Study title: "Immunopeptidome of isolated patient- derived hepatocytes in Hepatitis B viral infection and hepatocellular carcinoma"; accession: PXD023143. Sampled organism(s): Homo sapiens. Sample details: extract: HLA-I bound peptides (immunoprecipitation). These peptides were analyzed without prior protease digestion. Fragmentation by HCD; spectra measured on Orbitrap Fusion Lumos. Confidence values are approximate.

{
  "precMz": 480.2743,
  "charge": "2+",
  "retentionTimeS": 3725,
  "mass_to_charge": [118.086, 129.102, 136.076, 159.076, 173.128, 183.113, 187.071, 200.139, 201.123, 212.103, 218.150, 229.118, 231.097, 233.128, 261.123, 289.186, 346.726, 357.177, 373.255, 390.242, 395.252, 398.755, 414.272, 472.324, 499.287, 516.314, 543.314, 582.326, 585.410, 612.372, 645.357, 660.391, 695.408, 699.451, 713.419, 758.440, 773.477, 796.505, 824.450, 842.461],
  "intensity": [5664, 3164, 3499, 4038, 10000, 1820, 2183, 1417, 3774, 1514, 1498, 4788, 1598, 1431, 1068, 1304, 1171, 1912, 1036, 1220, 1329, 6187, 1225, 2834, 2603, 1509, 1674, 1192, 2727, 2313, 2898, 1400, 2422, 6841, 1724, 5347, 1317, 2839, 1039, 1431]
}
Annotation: y1 118.086, a2 159.076, b2 187.071, y2-18 229.118, internal KAIT 414.272, b5 499.287, b6 612.372, y6 660.391, b7-18 695.408, b7 713.419, y7 773.477, b8-18 824.450, b8 842.461
Peptide call: DALKAITEV
P(correct): 99%
Competing matches: none close
Formula: C42H74N10O15
Share of listed intensity explained: 31%
Cleavages seen: 6 of 8
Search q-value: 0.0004
Residues the ladder does not order: D1-A2, K4-A5